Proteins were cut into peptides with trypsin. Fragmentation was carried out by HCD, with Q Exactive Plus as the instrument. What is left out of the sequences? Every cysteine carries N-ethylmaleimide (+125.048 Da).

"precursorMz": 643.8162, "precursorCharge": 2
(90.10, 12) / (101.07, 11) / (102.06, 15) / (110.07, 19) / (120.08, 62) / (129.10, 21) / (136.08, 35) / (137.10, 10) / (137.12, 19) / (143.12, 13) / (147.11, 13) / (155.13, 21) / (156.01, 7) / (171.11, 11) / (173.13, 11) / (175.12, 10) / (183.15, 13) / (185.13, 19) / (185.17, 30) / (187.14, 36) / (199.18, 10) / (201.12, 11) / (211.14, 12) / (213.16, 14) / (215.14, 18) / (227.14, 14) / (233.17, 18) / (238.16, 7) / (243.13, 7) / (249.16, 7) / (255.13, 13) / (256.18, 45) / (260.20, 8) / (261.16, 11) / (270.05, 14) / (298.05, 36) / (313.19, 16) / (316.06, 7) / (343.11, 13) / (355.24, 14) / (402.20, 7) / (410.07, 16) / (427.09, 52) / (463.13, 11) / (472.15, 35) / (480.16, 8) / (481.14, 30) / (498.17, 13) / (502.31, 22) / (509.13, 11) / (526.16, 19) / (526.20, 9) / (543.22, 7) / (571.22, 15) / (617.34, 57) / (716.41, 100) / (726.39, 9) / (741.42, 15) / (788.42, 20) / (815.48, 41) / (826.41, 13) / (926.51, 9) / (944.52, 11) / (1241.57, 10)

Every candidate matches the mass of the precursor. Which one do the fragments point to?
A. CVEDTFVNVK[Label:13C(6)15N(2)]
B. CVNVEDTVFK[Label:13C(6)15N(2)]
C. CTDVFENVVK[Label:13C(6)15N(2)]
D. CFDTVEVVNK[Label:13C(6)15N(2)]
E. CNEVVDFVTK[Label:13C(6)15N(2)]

E.

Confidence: firm
Fragment annotation:
ion	m/z
y6	716.41
imm F	120.08
y5	617.34
y2	256.18
y7	815.48
b3	472.15
y4	502.31
y1	155.13
y1-H2O	137.12
b4	571.22
imm E	102.06
y3	355.24
b2	343.11
y8	944.52
y8-H2O	926.51
a4	543.22
y2-H2O	238.16